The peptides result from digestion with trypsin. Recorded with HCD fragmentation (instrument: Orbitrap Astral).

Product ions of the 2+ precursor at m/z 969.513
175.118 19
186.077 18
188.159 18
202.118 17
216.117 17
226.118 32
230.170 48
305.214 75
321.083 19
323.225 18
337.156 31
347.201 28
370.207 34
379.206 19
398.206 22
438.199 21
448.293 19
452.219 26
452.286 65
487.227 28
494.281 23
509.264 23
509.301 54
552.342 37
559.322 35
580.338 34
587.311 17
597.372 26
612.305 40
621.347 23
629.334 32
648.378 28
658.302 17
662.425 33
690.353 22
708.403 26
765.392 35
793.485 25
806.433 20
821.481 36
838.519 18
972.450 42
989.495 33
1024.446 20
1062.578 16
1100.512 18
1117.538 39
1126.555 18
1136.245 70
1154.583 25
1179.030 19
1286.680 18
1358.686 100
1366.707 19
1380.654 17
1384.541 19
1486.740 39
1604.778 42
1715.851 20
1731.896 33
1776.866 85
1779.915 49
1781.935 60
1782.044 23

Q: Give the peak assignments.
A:
m/z 175.118: y1
m/z 305.214: intact tag
m/z 347.201: y3
m/z 370.207: internal QLQ
m/z 452.286: b1
m/z 509.301: b2
m/z 552.342: a3
m/z 580.338: b3
m/z 612.305: y6-NH3
m/z 629.334: y6
m/z 708.403: b4
m/z 793.485: a5
m/z 821.481: b5
m/z 972.450: y9-NH3
m/z 989.495: y9
m/z 1100.512: y10-NH3
m/z 1117.538: y10
m/z 1358.686: y12
m/z 1366.707: b10
m/z 1486.740: y14

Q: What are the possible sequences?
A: {"(tmtpro)-FGAQLQC(cam)VTGPQATR": 0.99}

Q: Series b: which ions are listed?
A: b1, b2, b3, b4, b5 and b10.

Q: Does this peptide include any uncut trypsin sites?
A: The peptide contains none.

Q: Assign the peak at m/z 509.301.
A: The signal at m/z 509.301 is annotated b2: the first 2 residues (FG), charge 1+.

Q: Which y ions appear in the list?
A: y1, y3, y6, y9, y10, y12 and y14.